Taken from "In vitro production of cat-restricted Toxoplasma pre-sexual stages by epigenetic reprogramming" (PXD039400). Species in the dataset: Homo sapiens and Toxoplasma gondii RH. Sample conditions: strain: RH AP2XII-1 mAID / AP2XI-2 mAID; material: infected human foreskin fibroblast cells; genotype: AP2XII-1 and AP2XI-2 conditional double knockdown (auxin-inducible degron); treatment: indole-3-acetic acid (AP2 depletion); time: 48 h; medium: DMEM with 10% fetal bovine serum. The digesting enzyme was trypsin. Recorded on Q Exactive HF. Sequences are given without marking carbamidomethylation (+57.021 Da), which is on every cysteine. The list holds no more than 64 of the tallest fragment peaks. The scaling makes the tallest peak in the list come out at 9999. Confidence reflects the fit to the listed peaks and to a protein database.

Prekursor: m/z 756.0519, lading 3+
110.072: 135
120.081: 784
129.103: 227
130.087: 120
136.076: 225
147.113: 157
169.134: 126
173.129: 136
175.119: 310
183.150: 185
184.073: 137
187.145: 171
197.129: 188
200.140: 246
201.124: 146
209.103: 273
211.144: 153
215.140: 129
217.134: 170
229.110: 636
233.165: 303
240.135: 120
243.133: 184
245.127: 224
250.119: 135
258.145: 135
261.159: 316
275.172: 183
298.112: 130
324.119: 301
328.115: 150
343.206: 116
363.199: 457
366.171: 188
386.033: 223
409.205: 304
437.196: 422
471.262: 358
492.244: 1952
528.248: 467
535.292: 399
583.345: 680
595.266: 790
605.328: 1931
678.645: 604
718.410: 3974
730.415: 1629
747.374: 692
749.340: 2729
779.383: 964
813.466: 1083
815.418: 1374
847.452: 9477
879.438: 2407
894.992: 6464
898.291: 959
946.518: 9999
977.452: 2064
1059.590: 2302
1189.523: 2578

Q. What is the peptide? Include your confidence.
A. AHPMPSQVEETLVEILETSR
ID confidence: very high
Also possible: none

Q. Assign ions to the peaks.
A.
mz,ion
110.07,Imm-H
175.12,y1
187.15,int(TL-CO)
197.13,int(TL-H2O)
209.10,b2
215.14,int(TL)
243.13,int(EI)
245.13,y2-NH3
363.20,y3
366.17,b7-H2O^2
409.21,a4
437.20,b4
492.24,y4
595.27,b11-H2O^2
605.33,y5
718.41,y6
749.34,b7
847.45,y7
879.44,b16-NH3^2
946.52,y8
977.45,b9
1189.52,b11-H2O

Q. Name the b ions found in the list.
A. b2, b4, b7 and b9.

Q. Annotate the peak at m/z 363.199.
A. m/z 363.199 represents y3, namely the last 3 residues (TSR), charge 1+.

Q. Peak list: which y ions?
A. y1, y3, y4, y5, y6, y7 and y8.

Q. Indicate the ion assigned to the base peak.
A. The annotation at m/z 946.518 is y8, which stands for the last 8 residues (VEILETSR), charge 1+.